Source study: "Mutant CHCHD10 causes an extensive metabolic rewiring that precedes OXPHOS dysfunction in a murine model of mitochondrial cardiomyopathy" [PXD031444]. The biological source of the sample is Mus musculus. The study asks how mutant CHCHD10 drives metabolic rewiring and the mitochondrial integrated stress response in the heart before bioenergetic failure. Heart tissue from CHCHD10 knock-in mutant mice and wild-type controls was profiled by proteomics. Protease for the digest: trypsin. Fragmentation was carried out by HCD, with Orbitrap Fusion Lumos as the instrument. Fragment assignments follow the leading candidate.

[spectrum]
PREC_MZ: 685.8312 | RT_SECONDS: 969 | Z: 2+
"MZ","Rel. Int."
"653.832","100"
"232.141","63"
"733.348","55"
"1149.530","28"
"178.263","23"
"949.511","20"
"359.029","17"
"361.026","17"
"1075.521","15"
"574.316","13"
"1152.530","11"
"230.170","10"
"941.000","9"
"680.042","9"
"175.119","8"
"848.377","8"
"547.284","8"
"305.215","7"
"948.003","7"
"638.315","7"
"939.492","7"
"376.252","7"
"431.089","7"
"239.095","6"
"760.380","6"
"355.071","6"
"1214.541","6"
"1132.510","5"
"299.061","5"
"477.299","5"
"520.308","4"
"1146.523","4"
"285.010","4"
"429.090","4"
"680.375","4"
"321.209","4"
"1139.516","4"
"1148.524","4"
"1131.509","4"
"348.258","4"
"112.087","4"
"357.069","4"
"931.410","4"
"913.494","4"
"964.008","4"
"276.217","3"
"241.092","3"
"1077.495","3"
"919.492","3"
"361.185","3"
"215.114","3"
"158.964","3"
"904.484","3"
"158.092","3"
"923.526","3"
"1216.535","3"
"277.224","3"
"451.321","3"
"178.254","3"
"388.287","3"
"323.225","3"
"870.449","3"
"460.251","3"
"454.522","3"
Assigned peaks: 175.12 y1, 232.14 y2, 460.25 y4, 547.28 y5, 733.35 y7, 848.38 y8, 376.25 b1, 638.32 b3, 1139.52 b8, 158.09 y1-NH3, 215.11 y2-NH3, 931.41 y9-CH4SO, 574.32 b3-CH4SO, 760.38 b5-CH4SO, 1075.52 b8-CH4SO, 348.26 a1, 653.83 parent-CH4SO++, 112.09 R-NH3 immonium, 305.22 intact tag
Peptide matches: {"[TMTpro]-AM[Oxidation]N[Deamidated]GESLDGR": "near certain, 99%"}
Modified residues: a TMTpro tag on the N-terminus, oxidation on M2 and deamidation on N3 | Elemental formula: C48[13C]7H92N14[15N]2O22S | Error: +0.7 ppm | Explained intensity: 53% | Cleavages seen: 7 of 9 | Order not shown by the fragments: G4-E5, L7-D8